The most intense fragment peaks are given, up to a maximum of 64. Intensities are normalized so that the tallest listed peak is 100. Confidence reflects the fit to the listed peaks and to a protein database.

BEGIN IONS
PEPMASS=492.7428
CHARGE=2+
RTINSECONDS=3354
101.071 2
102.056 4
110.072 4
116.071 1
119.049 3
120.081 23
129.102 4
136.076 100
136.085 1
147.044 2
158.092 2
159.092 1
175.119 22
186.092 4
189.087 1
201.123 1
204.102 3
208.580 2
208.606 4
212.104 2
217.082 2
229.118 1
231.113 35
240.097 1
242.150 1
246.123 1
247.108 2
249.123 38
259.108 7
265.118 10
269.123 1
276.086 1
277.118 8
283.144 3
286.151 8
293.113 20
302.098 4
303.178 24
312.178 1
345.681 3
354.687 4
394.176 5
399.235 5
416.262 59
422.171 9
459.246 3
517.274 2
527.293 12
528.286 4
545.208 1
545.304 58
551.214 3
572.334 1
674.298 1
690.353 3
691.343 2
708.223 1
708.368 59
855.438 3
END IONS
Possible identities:
- EFYELQR (prob. 0.99)
PTMs: none; Elemental formula: C45H65N11O14; Mass error: -0.2 ppm; Explained intensity: 82%; Cleavages seen: 6 of 6; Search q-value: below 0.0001; Neutral mass: 983.471 Da; Order not fixed by the main ion series: none
Peak labels:
y1: 175.119
y2: 303.178
y3: 416.262
y4: 545.304
y5: 708.368
y5++: 354.687
y6: 855.438
b2: 277.118
y1-NH3: 158.092
y2-NH3: 286.151
y3-NH3: 399.235
y4-H2O: 527.293
y5-H2O: 690.353
y5-NH3: 691.343
y5-H2O++: 345.681
b2-H2O: 259.108
b3-H2O: 422.171
b4-H2O: 551.214
a1: 102.056
a2: 249.123
int. LQ: 242.150
int. YE-CO: 265.118
int. YE: 293.113
immonium Q: 101.071
immonium F: 120.081
immonium Y: 136.076

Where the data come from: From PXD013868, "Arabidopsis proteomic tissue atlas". The analysed material came from Arabidopsis thaliana. The sample: strain: Columbia-0; genotype: wild type. Digestion was done with trypsin. Instrument and fragmentation method: Q Exactive HF, HCD.